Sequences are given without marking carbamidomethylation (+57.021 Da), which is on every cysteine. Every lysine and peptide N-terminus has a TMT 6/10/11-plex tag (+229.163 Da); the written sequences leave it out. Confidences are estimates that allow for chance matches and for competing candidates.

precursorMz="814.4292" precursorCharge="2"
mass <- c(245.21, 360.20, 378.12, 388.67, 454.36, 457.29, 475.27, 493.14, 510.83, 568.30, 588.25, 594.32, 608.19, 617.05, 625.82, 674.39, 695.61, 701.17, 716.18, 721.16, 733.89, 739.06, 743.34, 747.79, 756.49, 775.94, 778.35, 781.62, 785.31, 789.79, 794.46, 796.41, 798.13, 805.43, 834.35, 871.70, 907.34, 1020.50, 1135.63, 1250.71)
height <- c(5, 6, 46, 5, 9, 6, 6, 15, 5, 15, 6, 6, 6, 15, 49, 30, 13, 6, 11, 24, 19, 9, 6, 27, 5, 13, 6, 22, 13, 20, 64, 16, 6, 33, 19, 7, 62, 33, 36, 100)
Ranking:
1) INHTVILDDPFD [99%]
Mods: only the fixed ones
Chemical formula: C71[13C]4H115N16[15N]O23
Monoisotopic mass: 1626.8456 Da
Intensity explained: 68%
Backbone bonds with an ion: 9 of 11
Protein: Peptidyl-prolyl cis-trans isomerase-like 4 (PPIL4, Q8WUA2)
Residues whose order the peaks leave open: I1-N2, T4-V5
Fragment matches: 378.12 -> y3 +PFD; 493.14 -> y4 +D; 608.19 -> y5 +D; 721.16 -> y6 +L; 834.35 -> y7 +I; 457.29 -> b2 +IN; 594.32 -> b3 +H; 794.46 -> b5 +TV; 454.36 -> b6 2+ +I; 1020.50 -> b7 +L; 510.83 -> b7 2+; 1135.63 -> b8 +D; 568.30 -> b8 2+; 1250.71 -> b9 +D; 625.82 -> b9 2+; 674.39 -> b10 2+ +P; 747.79 -> b11 2+ +F; 360.20 -> y3-H2O; 475.27 -> y4-H2O; 739.06 -> b11-H2O 2+; 805.43 -> prec-H2O 2+

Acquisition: Sampled organism(s): Homo sapiens. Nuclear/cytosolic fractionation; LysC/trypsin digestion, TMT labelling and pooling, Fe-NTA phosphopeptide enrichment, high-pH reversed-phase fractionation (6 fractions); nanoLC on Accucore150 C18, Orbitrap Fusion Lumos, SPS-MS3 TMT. Recorded for this sample: strain: HEK293T; material: cells; extract: phosphopeptide enrichment (Fe-NTA); fraction: 5. The sample was digested using trypsin. Data were collected with CID fragmentation on Orbitrap Fusion Lumos. Low-resolution MS/MS; allow 0.5 m/z on fragment masses.